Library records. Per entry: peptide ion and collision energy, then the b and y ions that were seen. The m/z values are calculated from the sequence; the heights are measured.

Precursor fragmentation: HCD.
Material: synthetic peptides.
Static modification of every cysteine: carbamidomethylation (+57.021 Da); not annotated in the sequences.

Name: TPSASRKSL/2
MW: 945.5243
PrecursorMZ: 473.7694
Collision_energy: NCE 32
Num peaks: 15
132.102 10 y1
199.108 140 b2
219.134 40 y2
286.140 30 b3
364.706 20 b7 2+
374.719 140 y7 2+
408.222 50 b8 2+
423.246 999 y8 2+
503.330 20 y4
590.362 150 y5
600.310 30 b6
661.399 250 y6
728.405 10 b7
748.431 889 y7
845.484 150 y8

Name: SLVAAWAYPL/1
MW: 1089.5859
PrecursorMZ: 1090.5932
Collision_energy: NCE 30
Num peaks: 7
229.155 674 y2
300.192 279 b3
371.229 523 b4
392.218 290 y3
442.266 883 b5
628.345 546 b6
699.382 999 b7

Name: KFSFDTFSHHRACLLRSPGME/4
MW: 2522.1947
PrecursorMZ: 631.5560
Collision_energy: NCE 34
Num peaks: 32
148.060 999 y1
276.171 59 b2
279.101 59 y2
433.175 88 y4
510.271 44 b4
520.207 29 y5
521.926 88 y13 3+
550.937 73 y14 3+
599.959 44 y15 3+
625.298 103 b5
633.642 220 y16 3+
645.326 132 y11 2+
671.984 103 y17 3+
676.308 44 y6
713.856 500 y12 2+
721.007 103 y18 3+
726.346 73 b6
731.355 15 b12 2+
749.041 118 b19 3+
750.018 470 y19 3+
782.385 279 y13 2+
789.392 59 y7
792.721 44 b20 3+
799.041 264 y20 3+
825.901 426 y14 2+
873.414 44 b7
899.435 162 y15 2+
902.476 29 y8
949.959 147 y16 2+
1007.473 235 y17 2+
1081.007 73 y18 2+
1124.523 88 y19 2+

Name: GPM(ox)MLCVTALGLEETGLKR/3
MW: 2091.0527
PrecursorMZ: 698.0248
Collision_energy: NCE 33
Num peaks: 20
155.081 250 b2
175.119 609 y1
302.117 160 b3
416.730 110 y7 2+
433.157 160 b4
473.319 160 y4
501.783 100 y9 2+
546.241 150 b5
558.325 180 y10 2+
574.367 230 y5
644.367 110 y12 2+
703.410 380 y6
773.917 110 y14 2+
830.459 180 y15 2+
832.452 539 y7
945.536 290 y8
1002.558 999 y9
1115.642 220 y10
1186.679 160 y11
1287.727 280 y12

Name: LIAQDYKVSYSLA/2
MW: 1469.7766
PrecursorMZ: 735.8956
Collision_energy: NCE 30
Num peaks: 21
203.139 370 y2
227.175 999 b2
290.171 70 y3
298.213 200 b3
426.271 60 b4
453.234 30 y4
509.782 20 b9 2+
540.266 10 y5
541.298 90 b5
634.830 60 b11 2+
704.361 90 b6
767.430 110 y7
832.456 50 b7
930.493 140 y8
931.525 150 b8
1018.557 90 b9
1045.520 130 y9
1173.579 90 y10
1181.620 30 b10
1244.616 300 y11
1268.652 120 b11

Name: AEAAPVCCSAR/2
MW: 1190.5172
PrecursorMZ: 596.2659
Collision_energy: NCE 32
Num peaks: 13
175.119 20 y1
201.087 350 b2
272.124 539 b3
333.188 10 y3
343.161 70 b4
425.189 450 y7 2+
460.707 70 y8 2+
493.219 40 y4
653.249 170 y5
752.318 80 y6
849.371 999 y7
920.408 120 y8
991.445 160 y9

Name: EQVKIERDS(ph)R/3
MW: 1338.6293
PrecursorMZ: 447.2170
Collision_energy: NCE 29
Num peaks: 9
175.119 390 y1
258.108 999 b2
342.117 210 y2
371.648 90 y5 2+
428.190 260 y6 2+
442.253 140 b7 2+
492.237 370 y7 2+
541.771 330 y8 2+
583.266 160 b9 2+

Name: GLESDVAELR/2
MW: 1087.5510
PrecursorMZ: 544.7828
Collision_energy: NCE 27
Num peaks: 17
171.113 709 b2
175.119 70 y1
288.203 190 y2
294.179 10 y5 2+
300.155 170 b3
387.187 40 b4
417.246 190 y3
459.730 50 y8 2+
488.283 679 y4
502.214 70 b5
516.272 20 y9 2+
587.351 340 y5
601.283 50 b6
672.320 10 b7
702.378 340 y6
789.410 999 y7
918.453 799 y8

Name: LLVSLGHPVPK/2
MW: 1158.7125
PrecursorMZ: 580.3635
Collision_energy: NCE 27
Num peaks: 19
147.113 80 y1
227.175 809 b2
244.166 450 y2
326.244 150 b3
374.229 30 y7 2+
413.276 100 b4
417.745 140 y8 2+
440.287 240 y4
467.279 789 y9 2+
523.821 270 y10 2+
526.360 20 b5
577.346 100 y5
634.367 500 y6
720.440 110 b7
747.451 210 y7
834.483 999 y8
916.561 350 b9
933.552 939 y9
1046.636 30 y10

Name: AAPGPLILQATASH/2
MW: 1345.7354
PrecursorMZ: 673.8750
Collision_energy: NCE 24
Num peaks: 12
156.077 10 y1
486.231 10 y5
525.801 50 y10 2+
602.838 999 y12 2+
614.289 10 y6
620.377 10 b7
638.356 20 y13 2+
727.373 40 y7
840.457 20 y8
1050.594 20 y10
1107.616 20 y11
1204.668 10 y12

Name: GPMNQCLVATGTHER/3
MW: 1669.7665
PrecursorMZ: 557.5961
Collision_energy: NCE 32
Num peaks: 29
155.081 230 b2
175.119 110 y1
221.114 50 y3 2+
271.638 20 y4 2+
286.122 10 b3
300.148 40 y5 2+
304.162 60 y2
350.672 130 y6 2+
386.191 90 y7 2+
400.165 70 b4
435.725 50 y8 2+
441.220 100 y3
492.267 20 y9 2+
528.224 60 b5
542.268 80 y4
572.282 70 y10 2+
599.290 450 y5
636.312 30 y11 2+
684.313 10 b13 2+
688.254 220 b6
693.333 70 y12 2+
700.337 609 y6
758.853 60 y13 2+
771.374 999 y7
801.338 180 b7
870.443 370 y8
900.407 60 b8
983.527 90 y9
1143.557 110 y10